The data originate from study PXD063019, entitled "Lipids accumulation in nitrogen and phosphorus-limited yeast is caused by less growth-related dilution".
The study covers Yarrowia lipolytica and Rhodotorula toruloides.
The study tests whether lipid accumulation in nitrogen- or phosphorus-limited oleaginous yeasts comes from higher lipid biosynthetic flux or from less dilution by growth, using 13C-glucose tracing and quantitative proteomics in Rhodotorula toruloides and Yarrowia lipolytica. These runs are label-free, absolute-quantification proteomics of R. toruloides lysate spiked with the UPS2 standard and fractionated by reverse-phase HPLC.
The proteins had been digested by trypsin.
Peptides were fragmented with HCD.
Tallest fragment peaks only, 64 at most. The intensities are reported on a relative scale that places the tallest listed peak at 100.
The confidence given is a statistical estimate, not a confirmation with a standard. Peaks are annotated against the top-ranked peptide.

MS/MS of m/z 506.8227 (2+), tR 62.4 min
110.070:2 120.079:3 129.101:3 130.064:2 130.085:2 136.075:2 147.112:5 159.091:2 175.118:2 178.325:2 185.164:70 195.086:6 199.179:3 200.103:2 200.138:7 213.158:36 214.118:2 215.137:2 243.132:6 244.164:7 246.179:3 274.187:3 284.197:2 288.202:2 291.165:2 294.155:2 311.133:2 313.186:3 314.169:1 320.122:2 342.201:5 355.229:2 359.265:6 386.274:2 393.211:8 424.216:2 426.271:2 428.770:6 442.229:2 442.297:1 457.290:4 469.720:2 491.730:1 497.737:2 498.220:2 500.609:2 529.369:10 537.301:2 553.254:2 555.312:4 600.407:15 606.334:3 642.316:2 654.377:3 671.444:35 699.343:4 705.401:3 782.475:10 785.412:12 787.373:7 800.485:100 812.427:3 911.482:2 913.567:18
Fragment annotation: 129.10 (y1-H2O), 130.09 (y1-NH3), 147.11 (y1), 185.16 (a2), 200.10 (AAG internal), 213.16 (b2), 215.14 (LE-CO internal), 243.13 (LE internal), 246.18 (y2), 284.20 (GLL internal), 313.19 (AAGL internal), 314.17 (LEA internal), 342.20 (b3), 359.27 (y3), 457.29 (y9++), 529.37 (y5), 600.41 (y6), 654.38 (b7), 671.44 (y7), 782.48 (y8-H2O), 800.49 (y8), 913.57 (y9)
Top candidate: VLEAAGLLVK (prob. 0.99)
Mods: none | Explained intensity: 72% | Cleavages seen: 8 of 9 | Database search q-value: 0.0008